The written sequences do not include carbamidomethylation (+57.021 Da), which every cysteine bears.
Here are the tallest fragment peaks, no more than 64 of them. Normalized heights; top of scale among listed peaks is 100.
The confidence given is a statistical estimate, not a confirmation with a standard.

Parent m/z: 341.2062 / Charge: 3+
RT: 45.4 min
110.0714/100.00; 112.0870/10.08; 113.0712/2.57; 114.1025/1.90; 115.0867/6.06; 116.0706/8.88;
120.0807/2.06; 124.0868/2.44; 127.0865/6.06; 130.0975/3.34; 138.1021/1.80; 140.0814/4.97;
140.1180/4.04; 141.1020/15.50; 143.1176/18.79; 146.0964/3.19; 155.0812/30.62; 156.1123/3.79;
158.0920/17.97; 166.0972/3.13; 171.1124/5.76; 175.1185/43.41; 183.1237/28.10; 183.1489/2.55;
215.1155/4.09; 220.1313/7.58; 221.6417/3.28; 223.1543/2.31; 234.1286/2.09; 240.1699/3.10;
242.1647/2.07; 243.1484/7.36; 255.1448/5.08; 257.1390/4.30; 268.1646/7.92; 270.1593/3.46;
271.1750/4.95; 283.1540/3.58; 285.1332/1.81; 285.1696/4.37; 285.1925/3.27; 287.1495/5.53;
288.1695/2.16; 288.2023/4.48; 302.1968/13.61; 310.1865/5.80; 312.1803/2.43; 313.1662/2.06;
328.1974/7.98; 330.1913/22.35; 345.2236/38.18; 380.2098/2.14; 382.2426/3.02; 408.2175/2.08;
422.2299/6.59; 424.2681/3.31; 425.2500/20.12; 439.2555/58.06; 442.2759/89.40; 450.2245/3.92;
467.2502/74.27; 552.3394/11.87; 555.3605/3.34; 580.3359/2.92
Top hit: [Delta:H(2)C(2)]-RFHLPGIR, high, 90%
Precursor mass error: -1.3 ppm
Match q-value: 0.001
Precursor neutral mass: 1020.597 Da
Annotated peaks:
110.0714 H immonium
442.2759 y4+
467.2502 b3+
439.2555 a3+
175.1185 y1+
345.2236 y3+
155.0812 internal-PG
183.1237 b1+
330.1913 b2+
425.2500 y4-NH3+
143.1176 internal-GI-CO
158.0920 y1-NH3+
302.1968 a2+
552.3394 a4+
112.0870 R-NH3 immonium
328.1974 y3-NH3+
268.1646 internal-LPG
127.0865 internal-PG-CO
171.1124 internal-GI
271.1750 y2-NH3+
288.2023 y2+
257.1390 internal-FH-CO
450.2245 b3-NH3+
555.3605 y5+
424.2681 y4-H2O+
221.6417 y4++
580.3359 b4+
312.1803 b2-H2O+
234.1286 b3++
313.1662 b2-NH3+
120.0807 F immonium
285.1332 internal-FH

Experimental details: Peptides were generated by digestion with trypsin. Measured on Q Exactive (HCD).